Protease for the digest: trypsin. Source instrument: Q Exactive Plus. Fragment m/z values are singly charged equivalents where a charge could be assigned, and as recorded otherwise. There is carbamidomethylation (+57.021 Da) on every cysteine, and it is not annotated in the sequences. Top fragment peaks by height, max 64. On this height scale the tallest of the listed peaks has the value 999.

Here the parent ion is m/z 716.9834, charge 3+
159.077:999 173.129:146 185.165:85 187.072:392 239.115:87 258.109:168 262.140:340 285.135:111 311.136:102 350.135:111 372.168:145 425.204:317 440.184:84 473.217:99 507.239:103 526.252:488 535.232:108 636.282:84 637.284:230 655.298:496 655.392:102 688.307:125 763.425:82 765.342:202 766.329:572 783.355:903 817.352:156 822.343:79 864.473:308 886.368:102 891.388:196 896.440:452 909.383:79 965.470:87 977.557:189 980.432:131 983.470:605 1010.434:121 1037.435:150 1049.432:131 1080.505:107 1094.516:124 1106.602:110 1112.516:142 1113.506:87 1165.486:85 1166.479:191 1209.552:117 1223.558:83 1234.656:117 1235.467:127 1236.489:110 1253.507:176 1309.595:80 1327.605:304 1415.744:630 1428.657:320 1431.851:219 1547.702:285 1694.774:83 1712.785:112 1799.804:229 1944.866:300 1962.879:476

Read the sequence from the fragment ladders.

The precursor m/z of 716.9834 at charge 3+ translates to a neutral mass of 2147.928 Da.

In the y series, reading runs from the C-terminus and begins at water plus a proton (19.018):
y2 262.140: +243.122 = possibly D + K, or R + S (order not shown)
y3 425.204: +163.064 = Y
y4 526.252: +101.048 = T
y5 655.298: +129.046 = E
y6 783.355: +128.057 = Q
y7 896.440: +113.085 = L/I
y8 983.470: +87.030 = S
y9 1112.516: +129.046 = E
y11 1327.605: +215.089 = possibly N + T, or Q + S (order not shown)
y12 1428.657: +101.052 = T
y14 1712.785: +284.128 = possibly F + H (order not shown)
y15 1799.804: +87.019 = S
y16 1962.879: +163.075 = Y
From the last y ion to the whole peptide (MH+): 186.06 = possibly A + D, or E + G (order not shown)

Stepping through the b ions from the N-terminus, beginning from a proton (1.007):
b? 187.072: +186.065 = possibly W, or A + D, or E + G (order not shown)
b? 350.135: +163.063 = Y
b? 822.343: +472.208 = a gap of unknown composition
b? 909.383: +87.040 = S
b? 1037.435: +128.052 = Q
b? 1166.479: +129.044 = E
b? 1253.507: +87.028 = S

What the steps support is {186.065}YS{284.128}TSQESLQETY{243.122}; they leave the rest open. I and L are not distinguished.

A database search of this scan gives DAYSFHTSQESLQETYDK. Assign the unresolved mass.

186.065 Da is DA, whose residues add up to 186.064.
284.128 Da is FH, whose residues add up to 284.127.
243.122 Da is DK, whose residues add up to 243.122.
Total: 2147.928 Da calculated, 2147.928 Da from the precursor.

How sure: firm, 99%
Assigned peaks: 262.140 -> y2 +DK, 425.204 -> y3 +Y, 526.252 -> y4 +T, 655.298 -> y5 +E, 783.355 -> y6 +Q, 896.440 -> y7 +L, 983.470 -> y8 +S, 1112.516 -> y9 +E, 1327.605 -> y11 +SQ, 1428.657 -> y12 +T, 1712.785 -> y14 +FH, 1799.804 -> y15 +S, 1962.879 -> y16 +Y, 187.072 -> b2 +DA, 350.135 -> b3 +Y, 822.343 -> b7, 909.383 -> b8 +S, 1037.435 -> b9 +Q, 1166.479 -> b10 +E, 1253.507 -> b11 +S, 637.284 -> y5-H2O, 765.342 -> y6-H2O, 766.329 -> y6-NH3, 1309.595 -> y11-H2O, 1547.702 -> y13-H2O, 1694.774 -> y14-H2O, 1944.866 -> y16-H2O, 1236.489 -> b11-NH3, 159.077 -> a2, 239.115 -> int. HT, 258.109 -> int. QE, 285.135 -> int. FH, 372.168 -> int. SFH, 473.217 -> int. SFHT, 535.232 -> int. YSFH